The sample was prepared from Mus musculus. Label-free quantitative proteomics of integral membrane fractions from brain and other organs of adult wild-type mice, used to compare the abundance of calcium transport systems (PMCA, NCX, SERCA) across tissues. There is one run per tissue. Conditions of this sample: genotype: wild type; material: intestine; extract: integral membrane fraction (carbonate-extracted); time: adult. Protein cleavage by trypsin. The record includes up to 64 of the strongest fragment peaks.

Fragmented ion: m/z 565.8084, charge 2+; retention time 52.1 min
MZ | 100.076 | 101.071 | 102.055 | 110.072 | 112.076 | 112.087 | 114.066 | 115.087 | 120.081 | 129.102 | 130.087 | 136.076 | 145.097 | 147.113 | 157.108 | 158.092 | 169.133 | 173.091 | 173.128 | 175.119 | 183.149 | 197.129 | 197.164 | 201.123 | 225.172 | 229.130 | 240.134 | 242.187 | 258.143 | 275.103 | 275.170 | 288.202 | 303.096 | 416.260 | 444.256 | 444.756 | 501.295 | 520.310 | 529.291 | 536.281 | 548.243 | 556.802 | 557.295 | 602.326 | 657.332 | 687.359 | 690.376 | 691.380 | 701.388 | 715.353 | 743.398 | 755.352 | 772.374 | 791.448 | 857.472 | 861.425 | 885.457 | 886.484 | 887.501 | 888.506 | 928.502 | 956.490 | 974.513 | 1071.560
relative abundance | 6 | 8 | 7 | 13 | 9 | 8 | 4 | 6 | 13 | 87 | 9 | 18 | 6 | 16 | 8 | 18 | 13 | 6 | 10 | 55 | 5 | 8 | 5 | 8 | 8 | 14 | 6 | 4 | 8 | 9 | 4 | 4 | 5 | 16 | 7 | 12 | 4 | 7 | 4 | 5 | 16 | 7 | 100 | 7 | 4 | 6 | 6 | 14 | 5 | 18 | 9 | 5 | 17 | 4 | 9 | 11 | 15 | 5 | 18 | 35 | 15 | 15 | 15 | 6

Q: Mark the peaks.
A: 175.119 y(1)+ +R | 416.260 y(4)+ +GLA | 602.326 y(6)+ +GE | 701.388 y(7)+ +V | 861.425 y(8)+ +C[+57.0215] | 974.513 y(9)+ +I | 529.291 b(4)+ | 715.353 b(6)+ +GE | 772.374 b(7)+ +G | 885.457 b(8)+ +L | 956.490 b(9)+ +A | 157.108 y(1)-H2O+ | 158.092 y(1)-NH3+ | 229.130 y(2)-NH3+ | 755.352 b(7)-NH3+ | 501.295 a(4)+ | 687.359 a(6)+ | 928.502 a(9)+ | 556.802 precursor-H2O++ | 557.295 precursor-NH3++ | 102.055 Imm-E | 112.087 Imm-R-NH3

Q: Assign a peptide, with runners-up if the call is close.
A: RIC[+57.0215]VGEGLAR
Conf.: 95%